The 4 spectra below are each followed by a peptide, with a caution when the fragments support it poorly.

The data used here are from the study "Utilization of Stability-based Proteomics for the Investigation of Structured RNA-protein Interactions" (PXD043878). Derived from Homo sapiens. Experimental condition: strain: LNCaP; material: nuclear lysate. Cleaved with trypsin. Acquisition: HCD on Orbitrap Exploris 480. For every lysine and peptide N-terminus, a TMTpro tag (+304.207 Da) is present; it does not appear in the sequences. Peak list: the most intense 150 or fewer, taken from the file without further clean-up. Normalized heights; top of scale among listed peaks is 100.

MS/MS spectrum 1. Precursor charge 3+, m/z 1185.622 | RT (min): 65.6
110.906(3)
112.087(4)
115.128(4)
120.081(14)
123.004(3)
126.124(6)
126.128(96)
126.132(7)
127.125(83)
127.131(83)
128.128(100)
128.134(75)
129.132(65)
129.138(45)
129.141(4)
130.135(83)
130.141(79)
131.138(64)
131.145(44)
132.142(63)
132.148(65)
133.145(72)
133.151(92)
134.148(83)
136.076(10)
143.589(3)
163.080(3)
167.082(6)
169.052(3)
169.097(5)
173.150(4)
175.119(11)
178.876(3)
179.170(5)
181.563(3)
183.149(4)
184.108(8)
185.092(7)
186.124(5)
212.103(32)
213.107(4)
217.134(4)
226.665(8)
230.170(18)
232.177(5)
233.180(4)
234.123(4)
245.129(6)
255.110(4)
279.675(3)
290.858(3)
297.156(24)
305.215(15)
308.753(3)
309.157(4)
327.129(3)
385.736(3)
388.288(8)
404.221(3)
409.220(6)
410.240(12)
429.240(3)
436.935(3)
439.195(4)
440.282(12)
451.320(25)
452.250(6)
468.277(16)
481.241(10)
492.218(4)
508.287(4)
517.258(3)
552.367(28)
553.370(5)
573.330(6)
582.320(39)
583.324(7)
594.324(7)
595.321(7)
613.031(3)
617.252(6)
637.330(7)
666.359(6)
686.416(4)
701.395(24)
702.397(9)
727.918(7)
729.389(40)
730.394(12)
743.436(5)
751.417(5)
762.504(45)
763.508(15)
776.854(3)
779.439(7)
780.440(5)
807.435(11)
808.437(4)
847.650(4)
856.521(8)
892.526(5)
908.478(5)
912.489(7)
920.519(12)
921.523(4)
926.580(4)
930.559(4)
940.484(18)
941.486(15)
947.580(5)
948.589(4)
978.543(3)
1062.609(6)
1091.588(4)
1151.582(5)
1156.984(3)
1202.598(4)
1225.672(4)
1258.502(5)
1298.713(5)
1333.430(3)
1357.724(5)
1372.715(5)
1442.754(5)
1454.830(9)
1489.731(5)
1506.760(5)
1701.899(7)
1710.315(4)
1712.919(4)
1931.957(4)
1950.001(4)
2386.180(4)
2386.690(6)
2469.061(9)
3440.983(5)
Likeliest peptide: M[+15.9949]GQLGLGNQTDAVPSPAQIMYN[+0.9840]GQPITK
Match probability: 90%
Calculated monoisotopic mass: 3553.8406 Da
Labelled peaks:
  126.124 reporter ion
  126.128 reporter ion
  126.132 reporter ion
  127.125 reporter ion
  127.131 reporter ion
  128.128 reporter ion
  128.134 reporter ion
  129.132 reporter ion
  129.138 reporter ion
  129.141 reporter ion
  130.135 reporter ion
  130.141 reporter ion
  131.138 reporter ion
  131.145 reporter ion
  132.142 reporter ion
  132.148 reporter ion
  133.145 reporter ion
  133.151 reporter ion
  134.148 reporter ion
  136.076 immonium Y
  297.156 int(PAQ)
  305.215 cleaved tag
  410.240 int(PAQI)
  451.320 y1
  452.250 b1
  481.241 int(PSPAQ)
  552.367 y2
  553.370 y2 iso1
  573.330 b3-CH4SO
  594.324 int(PSPAQI)
  637.330 b3
  686.416 b4-CH4SO
  743.436 b5-CH4SO
  762.504 y4
  763.508 y4 iso1
  779.439 a5
  780.440 a5 iso1
  807.435 b5
  808.437 b5 iso1
  856.521 b6-CH4SO
  892.526 a6
  920.519 b6
  921.523 b6 iso1
  930.559 y6-NH3
  947.580 y6
  948.589 y6 iso1
  1062.609 y7
  1091.588 b8
  1225.672 y8
  1442.754 b12-CH4SO
  1489.731 b12-NH3
  1506.760 b12

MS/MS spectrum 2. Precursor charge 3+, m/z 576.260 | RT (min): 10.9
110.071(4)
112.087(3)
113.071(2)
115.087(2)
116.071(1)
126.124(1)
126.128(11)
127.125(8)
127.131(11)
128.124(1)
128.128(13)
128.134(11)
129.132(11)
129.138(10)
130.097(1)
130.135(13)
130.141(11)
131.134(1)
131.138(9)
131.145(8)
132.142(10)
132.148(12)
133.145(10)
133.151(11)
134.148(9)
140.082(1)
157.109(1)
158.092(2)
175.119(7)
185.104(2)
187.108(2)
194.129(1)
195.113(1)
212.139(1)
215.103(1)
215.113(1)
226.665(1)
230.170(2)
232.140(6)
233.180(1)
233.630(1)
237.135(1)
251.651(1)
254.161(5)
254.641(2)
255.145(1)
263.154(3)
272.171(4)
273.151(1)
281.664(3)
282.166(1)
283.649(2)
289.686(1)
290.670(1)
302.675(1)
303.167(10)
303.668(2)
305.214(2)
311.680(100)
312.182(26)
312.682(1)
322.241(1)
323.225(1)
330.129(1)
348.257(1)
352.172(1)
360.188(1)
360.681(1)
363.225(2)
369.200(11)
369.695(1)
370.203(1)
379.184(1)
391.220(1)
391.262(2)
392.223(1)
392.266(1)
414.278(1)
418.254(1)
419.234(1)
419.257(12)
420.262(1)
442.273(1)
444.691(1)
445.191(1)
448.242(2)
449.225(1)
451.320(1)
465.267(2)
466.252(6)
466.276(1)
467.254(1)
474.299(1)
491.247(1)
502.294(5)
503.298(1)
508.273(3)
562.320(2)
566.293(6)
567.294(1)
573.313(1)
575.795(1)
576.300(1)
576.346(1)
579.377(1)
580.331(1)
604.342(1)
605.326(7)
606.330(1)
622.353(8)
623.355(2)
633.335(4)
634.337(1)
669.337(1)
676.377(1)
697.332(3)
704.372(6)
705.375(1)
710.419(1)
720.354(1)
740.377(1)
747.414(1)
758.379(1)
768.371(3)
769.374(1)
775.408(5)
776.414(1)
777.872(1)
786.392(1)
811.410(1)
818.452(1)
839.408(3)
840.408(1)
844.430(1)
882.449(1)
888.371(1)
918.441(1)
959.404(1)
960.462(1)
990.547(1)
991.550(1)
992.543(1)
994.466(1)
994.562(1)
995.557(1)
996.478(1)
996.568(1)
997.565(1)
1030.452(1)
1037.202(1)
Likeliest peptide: NM[+15.9949]MAAC[+47.9847]DPRHGR
Match probability: 85%
Calculated monoisotopic mass: 1725.7670 Da
Labelled peaks:
  110.071 immonium H
  112.087 immonium R-NH3
  126.124 reporter ion
  126.128 reporter ion
  127.125 reporter ion
  127.131 reporter ion
  128.124 reporter ion
  128.128 reporter ion
  128.134 reporter ion
  129.132 reporter ion
  129.138 reporter ion
  130.135 reporter ion
  130.141 reporter ion
  131.134 reporter ion
  131.138 reporter ion
  131.145 reporter ion
  132.142 reporter ion
  132.148 reporter ion
  133.145 reporter ion
  133.151 reporter ion
  134.148 reporter ion
  157.109 y1-H2O
  158.092 y1-NH3
  175.119 y1
  185.104 y3++
  215.113 y2-NH3
  232.140 y2
  254.161 int(PR)
  254.641 y4-NH3++
  263.154 y4++
  303.167 y5-NH3++
  303.668 y5-NH3++ iso1
  305.214 cleaved tag
  311.680 y5++
  312.182 y5++ iso1
  312.682 y5++ iso2
  352.172 y3-NH3
  360.188 y6-H2O++
  360.681 y6-NH3++
  369.200 y3
  370.203 y3 iso1
  391.220 int(PRH)
  391.262 a1
  392.223 int(PRH) iso1
  392.266 a1 iso1
  419.257 b1
  420.262 b1 iso1
  444.691 y7++
  445.191 y7++ iso1
  448.242 int(PRHG)
  502.294 b2-CH4SO
  503.298 b2-CH4SO iso1
  508.273 y4-NH3
  566.293 b2
  567.294 b2 iso1
  605.326 y5-NH3
  606.330 y5-NH3 iso1
  622.353 y5
  623.355 y5 iso1
  633.335 b3-CH4SO
  634.337 b3-CH4SO iso1
  669.337 a3
  697.332 b3
  704.372 b4-CH4SO
  705.375 b4-CH4SO iso1
  720.354 y6-NH3
  740.377 a4
  768.371 b4
  769.374 b4 iso1
  775.408 b5-CH4SO
  776.414 b5-CH4SO iso1
  811.410 a5
  839.408 b5
  840.408 b5 iso1
  888.371 y7
  959.404 y8
  1030.452 y9

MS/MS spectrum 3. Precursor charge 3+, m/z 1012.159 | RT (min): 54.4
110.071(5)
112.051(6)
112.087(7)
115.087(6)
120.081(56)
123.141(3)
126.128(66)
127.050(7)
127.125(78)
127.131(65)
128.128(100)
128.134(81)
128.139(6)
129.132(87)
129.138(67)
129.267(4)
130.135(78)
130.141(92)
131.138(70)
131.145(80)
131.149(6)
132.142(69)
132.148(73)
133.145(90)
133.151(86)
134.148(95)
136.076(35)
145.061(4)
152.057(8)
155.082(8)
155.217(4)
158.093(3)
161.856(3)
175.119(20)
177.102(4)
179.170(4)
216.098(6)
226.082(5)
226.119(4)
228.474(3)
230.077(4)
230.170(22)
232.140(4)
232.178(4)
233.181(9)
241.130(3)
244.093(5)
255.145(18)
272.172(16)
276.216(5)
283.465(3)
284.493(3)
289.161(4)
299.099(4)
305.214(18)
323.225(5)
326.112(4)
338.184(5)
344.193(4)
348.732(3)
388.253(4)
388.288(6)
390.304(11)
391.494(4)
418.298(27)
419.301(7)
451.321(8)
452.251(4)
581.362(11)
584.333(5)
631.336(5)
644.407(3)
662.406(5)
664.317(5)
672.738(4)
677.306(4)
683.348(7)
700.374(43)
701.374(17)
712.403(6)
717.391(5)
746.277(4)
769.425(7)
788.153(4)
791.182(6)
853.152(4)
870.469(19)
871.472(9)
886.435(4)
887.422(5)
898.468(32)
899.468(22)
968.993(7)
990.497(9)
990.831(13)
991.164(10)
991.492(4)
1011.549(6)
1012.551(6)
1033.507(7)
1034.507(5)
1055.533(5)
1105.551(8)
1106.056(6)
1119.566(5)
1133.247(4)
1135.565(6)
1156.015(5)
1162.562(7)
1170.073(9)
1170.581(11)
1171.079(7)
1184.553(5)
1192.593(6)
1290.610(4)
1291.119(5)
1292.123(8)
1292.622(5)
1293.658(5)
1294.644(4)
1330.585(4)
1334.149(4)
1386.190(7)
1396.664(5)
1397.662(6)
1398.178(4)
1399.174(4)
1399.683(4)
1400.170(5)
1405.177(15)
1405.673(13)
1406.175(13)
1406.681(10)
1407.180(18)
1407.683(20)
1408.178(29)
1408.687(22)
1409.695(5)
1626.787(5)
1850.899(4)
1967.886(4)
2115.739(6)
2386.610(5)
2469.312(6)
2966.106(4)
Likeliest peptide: M[+15.9949]AGDETQPTRFAFVEFADQNSVPR via the M+1 peak
Match probability: 90%
Calculated monoisotopic mass: 3032.4623 Da
Labelled peaks:
  112.087 immonium R-NH3
  120.081 immonium F
  126.128 reporter ion
  127.125 reporter ion
  127.131 reporter ion
  128.128 reporter ion
  128.134 reporter ion
  128.139 reporter ion
  129.132 reporter ion
  129.138 reporter ion
  130.135 reporter ion
  130.141 reporter ion
  131.138 reporter ion
  131.145 reporter ion
  131.149 reporter ion
  132.142 reporter ion
  132.148 reporter ion
  133.145 reporter ion
  133.151 reporter ion
  134.148 reporter ion
  158.093 y1-NH3
  175.119 y1
  244.093 int(AGD)
  255.145 y2-NH3
  272.172 y2
  305.214 cleaved tag
  452.251 b1
  631.336 b4-CH4SO
  683.348 y6-NH3
  700.374 y6
  701.374 y6 iso1
  886.435 y8
  990.497 precursor-CH4SO+++
  990.831 precursor-CH4SO+++ iso1
  991.164 precursor-CH4SO+++ iso2
  991.492 precursor-CH4SO+++ iso3
  1033.507 y9
  1034.507 y9 iso1
  1105.551 y19++
  1106.056 y19++ iso1
  1162.562 y10
  1170.073 y20++
  1170.581 y20++ iso1
  1171.079 y20++ iso2
  1626.787 y14

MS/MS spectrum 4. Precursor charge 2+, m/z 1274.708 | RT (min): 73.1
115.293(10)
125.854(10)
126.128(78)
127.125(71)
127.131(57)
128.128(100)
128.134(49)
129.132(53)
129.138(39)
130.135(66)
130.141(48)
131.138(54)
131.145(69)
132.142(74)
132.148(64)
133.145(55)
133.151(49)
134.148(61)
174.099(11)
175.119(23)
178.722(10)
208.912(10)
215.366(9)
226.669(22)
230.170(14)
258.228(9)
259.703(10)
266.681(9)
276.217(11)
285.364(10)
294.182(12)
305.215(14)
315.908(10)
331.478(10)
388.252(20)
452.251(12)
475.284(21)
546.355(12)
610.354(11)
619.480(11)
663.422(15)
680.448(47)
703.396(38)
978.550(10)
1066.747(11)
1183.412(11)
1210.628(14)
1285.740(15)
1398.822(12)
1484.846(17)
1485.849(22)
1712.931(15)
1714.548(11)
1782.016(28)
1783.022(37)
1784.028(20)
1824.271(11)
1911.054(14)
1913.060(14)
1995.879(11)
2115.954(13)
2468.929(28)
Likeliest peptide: unknown